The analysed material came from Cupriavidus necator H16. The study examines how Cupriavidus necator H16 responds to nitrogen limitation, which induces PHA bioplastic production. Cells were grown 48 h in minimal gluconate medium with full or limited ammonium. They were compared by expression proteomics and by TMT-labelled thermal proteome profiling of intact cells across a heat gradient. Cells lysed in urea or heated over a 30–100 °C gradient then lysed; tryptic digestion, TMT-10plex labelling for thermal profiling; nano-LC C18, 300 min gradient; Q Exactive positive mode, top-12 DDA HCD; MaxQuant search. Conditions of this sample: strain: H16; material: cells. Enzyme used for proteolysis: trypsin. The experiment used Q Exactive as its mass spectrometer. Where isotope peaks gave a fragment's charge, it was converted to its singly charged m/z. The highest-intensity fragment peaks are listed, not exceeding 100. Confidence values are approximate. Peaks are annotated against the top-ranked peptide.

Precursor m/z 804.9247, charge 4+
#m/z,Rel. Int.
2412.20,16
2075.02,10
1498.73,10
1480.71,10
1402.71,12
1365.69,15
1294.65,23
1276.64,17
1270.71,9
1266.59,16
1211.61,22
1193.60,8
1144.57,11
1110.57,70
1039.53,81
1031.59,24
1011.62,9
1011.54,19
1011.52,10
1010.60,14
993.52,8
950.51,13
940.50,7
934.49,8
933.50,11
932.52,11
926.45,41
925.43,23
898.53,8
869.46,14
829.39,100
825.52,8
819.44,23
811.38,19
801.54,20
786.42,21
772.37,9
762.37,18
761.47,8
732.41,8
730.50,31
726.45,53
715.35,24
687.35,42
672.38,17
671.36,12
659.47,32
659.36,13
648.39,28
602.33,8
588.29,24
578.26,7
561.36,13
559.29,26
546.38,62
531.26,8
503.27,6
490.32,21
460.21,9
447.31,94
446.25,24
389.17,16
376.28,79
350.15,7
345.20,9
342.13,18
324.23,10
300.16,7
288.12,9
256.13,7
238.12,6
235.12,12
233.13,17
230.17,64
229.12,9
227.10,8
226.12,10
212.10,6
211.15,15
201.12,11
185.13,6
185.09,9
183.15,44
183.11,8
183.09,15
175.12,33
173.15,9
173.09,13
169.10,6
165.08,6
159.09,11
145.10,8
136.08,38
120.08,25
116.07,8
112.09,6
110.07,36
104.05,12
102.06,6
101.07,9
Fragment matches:
- 175.12: y1 +R
- 726.45: y6
- 825.52: y7 +V
- 1010.60: y9 +GQ
- 1270.71: y11 +PY
- 1402.71: b10
- 1294.65: b21(2+)
- 101.07: imm Q
- 102.06: imm E
- 104.05: imm M
- 112.09: imm R-NH3
- 120.08: imm F
- 136.08: imm Y
- 230.17: whole tag
Peptide: DVDLFNK(+229.16)PEDISVMNPYGQVPILVER (85%) or another sequence or form (15%)
PTMs: a TMT 6/10/11-plex tag on K7
Molecular formula: C142[13C]4H231N34[15N]O44S
Calculated mass: 3215.6739 Da
Bond coverage: 7 of 25
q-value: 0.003
Protein's organism: Cupriavidus necator
Neutral mass: 3215.670 Da
Stretches of unproven order: D1-D10, I11-N15, P16-Y17, G18-Q19, I22-E25